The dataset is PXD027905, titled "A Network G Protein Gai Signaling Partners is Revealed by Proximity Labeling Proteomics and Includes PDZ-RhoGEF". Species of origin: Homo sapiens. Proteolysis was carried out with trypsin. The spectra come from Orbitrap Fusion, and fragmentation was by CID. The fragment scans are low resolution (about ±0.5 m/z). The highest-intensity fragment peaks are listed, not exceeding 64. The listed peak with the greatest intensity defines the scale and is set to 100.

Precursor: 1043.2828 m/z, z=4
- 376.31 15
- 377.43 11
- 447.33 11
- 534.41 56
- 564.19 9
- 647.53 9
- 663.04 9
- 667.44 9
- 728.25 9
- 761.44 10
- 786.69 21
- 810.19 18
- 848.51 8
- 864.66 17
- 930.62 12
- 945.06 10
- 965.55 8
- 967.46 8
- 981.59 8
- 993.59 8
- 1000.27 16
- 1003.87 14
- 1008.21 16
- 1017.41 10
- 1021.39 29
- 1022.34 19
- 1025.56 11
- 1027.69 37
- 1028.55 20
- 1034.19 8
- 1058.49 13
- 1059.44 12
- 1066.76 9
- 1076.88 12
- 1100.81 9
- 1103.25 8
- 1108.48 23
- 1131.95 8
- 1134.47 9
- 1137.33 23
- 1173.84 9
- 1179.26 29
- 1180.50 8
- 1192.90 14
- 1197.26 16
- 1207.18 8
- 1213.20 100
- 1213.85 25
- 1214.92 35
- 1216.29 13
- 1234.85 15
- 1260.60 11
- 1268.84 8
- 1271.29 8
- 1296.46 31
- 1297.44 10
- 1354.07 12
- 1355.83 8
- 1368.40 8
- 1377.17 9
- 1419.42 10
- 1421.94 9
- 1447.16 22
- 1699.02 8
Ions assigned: 376.31 -> y1 +K(tmt) | 447.33 -> y2 +A | 534.41 -> y3 +S | 647.53 -> y4 +I | 761.44 -> y5 +N | 848.51 -> y6 +S | 864.66 -> b11^2 | 993.59 -> b13^2 +EE | 1179.26 -> b16^2 +EEL | 1214.92 -> b17^2 +A | 1296.46 -> b18^2 +Y | 1354.07 -> b19^2 +D | 1447.16 -> b20^2 +W | 1260.60 -> y10-H2O | 1058.49 -> y8-H2O or b14^2
Call: (tmt)-ATAELIWLNEK(tmt)EEEELAYDWSDNNSNISAK(tmt), probability 99%
Error: -0.7 ppm | Share of listed intensity explained: 29% | Protein match: Microtubule-actin cross-linking factor 1, isoforms 1/2/3/4/5 (MACF1, Q9UPN3) | Observed mass: 4169.102 Da